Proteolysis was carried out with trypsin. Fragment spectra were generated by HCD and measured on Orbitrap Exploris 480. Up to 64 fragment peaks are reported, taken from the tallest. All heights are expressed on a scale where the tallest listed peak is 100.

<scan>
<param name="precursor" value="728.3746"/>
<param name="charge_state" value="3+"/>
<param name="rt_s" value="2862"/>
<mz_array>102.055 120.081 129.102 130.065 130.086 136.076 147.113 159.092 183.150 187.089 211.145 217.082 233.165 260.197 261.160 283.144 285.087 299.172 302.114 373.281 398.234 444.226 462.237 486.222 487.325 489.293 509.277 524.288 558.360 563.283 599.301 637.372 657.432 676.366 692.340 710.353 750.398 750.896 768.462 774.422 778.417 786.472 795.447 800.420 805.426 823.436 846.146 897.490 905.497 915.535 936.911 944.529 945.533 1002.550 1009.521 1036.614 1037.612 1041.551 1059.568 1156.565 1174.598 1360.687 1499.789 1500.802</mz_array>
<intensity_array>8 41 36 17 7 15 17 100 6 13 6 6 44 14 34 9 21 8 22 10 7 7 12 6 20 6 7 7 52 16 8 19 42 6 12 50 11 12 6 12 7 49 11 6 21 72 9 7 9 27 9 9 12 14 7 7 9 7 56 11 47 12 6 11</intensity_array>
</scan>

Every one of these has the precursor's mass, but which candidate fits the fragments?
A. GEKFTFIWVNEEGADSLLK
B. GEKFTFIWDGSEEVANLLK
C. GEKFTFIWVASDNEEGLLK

Option B. Matched b and y ions by option: 10 for A, 16 for B and 10 for C.

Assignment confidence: near certain, 99%
Assignments: 102.055 = imm. E; 120.081 = imm. F; 129.102 = y1-H2O; 130.086 = y1-NH3; 147.113 = y1; 159.092 = imm. W; 217.082 = internal SE; 260.197 = y2; 299.172 = internal ANL; 302.114 = internal WD; 373.281 = y3; 444.226 = b4-H2O; 462.237 = b4; 487.325 = y4; 509.277 = internal FTFI; 524.288 = internal KFTF; 558.360 = y5; 563.283 = b5; 657.432 = y6; 692.340 = b6-H2O; 710.353 = b6; 768.462 = y7-H2O; 786.472 = y7; 805.426 = b7-H2O; 823.436 = b7; 1002.550 = y9; 1009.521 = b8; 1041.551 = y10-H2O; 1059.568 = y10; 1174.598 = y11; 1360.687 = y12
Probably mixed in: FLLPSSDVLKPIVPETLDGLGLDWKR, 4+, precursor 727.91. Ions: 261.160 = b2; 489.293 = y3; 774.422 = y6; 944.529 = y8; 1499.789 = y13